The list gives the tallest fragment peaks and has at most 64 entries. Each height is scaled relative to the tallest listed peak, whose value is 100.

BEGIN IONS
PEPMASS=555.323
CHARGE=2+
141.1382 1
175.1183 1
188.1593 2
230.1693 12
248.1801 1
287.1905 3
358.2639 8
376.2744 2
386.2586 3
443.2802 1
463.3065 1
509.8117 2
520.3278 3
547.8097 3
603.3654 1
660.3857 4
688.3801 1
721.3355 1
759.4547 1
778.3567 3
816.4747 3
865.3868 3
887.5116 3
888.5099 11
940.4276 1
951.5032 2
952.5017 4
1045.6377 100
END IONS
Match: [+229.1629]-GVGM[+15.9949]GSK[+229.1629] (90%)
PTMs: a TMT 6/10/11-plex tag on the N-terminus, oxidation on M4 and a TMT 6/10/11-plex tag on K7 | Matched intensity: 21% | Bond coverage: 6 of 6 | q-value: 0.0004 | Measured neutral mass: 1108.631 Da | Order not shown by the fragments: none
Annotation:
376.2744 y1
463.3065 y2
520.3278 y3
287.1905 b1
386.2586 b2
443.2802 b3
603.3654 y4-64
660.3857 y5-64
759.4547 y6-64
358.2639 a2
230.1693 intact tag

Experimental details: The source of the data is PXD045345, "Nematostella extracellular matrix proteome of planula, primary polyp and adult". Origin (species): Nematostella vectensis. Recorded for this sample: material: decellularized mesoglea (extracellular matrix). Proteins were subjected to digestion with trypsin. Instrument = Q Exactive.